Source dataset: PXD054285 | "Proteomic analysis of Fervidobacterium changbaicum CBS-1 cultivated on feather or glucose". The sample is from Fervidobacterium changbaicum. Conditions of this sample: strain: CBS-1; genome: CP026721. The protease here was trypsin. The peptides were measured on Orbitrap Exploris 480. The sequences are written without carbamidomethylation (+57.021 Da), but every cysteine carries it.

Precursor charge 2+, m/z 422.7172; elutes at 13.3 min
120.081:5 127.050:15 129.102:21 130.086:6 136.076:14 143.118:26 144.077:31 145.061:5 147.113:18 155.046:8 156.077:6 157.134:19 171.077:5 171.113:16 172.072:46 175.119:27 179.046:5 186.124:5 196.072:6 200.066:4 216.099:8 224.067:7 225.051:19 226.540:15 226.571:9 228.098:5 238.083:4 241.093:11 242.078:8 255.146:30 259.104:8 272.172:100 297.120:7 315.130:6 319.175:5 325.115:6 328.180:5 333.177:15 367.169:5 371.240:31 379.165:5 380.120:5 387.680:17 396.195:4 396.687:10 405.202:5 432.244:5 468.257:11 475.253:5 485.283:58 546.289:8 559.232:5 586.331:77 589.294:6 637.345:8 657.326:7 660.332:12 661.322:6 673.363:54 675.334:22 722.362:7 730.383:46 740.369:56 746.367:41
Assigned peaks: internal GS-H2O at 127.050, a2 at 144.077, internal GS at 145.061, b2-NH3 at 155.046, b2 at 172.072, y1 at 175.119, internal TN at 216.099, b3-H2O at 241.093, b3-NH3 at 242.078, y2-NH3 at 255.146, b3 at 259.104, y2 at 272.172, y6-H2O²⁺ at 328.180, y3 at 371.240, y4-NH3 at 468.257, y4 at 485.283, y5 at 586.331, y6 at 673.363, y7 at 730.383
Suggested sequence: NGSTNVPR, almost certain, 99%
Modifications: none | Molecular formula: C33H57N13O13 | Intensity explained: 54% | Protein: Ig-like domain (Group 3) (CBS1_04245, A0ABX5QRR5) | Protein's organism: Fervidobacterium changbaicum | Cleavage: one end was not made by the enzyme | Residues whose order the peaks leave open: none